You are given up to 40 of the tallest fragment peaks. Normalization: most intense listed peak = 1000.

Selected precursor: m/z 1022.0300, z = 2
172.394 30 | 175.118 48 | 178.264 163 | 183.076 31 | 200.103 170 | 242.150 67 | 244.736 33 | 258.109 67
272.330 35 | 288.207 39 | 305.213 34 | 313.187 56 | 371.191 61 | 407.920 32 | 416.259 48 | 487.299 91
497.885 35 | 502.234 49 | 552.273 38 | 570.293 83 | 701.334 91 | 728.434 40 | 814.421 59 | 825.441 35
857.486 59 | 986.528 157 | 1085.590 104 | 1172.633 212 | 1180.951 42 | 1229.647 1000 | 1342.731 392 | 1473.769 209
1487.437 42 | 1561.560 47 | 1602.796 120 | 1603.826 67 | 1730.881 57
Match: AQIQEMIGSVEEQLAQLR
Estimated confidence: 99%
Molecular formula: C86H147N25O30S
Error: -0.6 ppm
Explained intensity: 85%
Fragment assignments:
y(1): 175.118
b(2)-NH3: 183.076
b(2): 200.103
int(QI): 242.150
int(QE): 258.109
y(2): 288.207
b(3): 313.187
int(IQE): 371.191
y(3): 416.259
y(4): 487.299
int(IQEM): 502.234
b(5)-H2O: 552.273
b(5): 570.293
b(6): 701.334
y(6): 728.434
b(7): 814.421
y(7): 857.486
y(8): 986.528
y(9): 1085.590
y(10): 1172.633
y(11): 1229.647
y(12): 1342.731
y(13): 1473.769
y(14): 1602.796
y(15): 1730.881

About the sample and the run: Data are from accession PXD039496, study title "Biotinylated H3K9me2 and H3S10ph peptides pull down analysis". Sample species: Mus musculus. Sample conditions: strain: EGFP-SSC cell line; material: spermatogonial stem cell lysate; time: 48 h differentiation co-culture; extract: biotin-streptavidin peptide pull-down, on-bead digest. Proteolytic enzyme: trypsin. Acquired on Orbitrap Fusion Lumos. Fragment m/z values are singly charged equivalents where a charge could be assigned, and as recorded otherwise.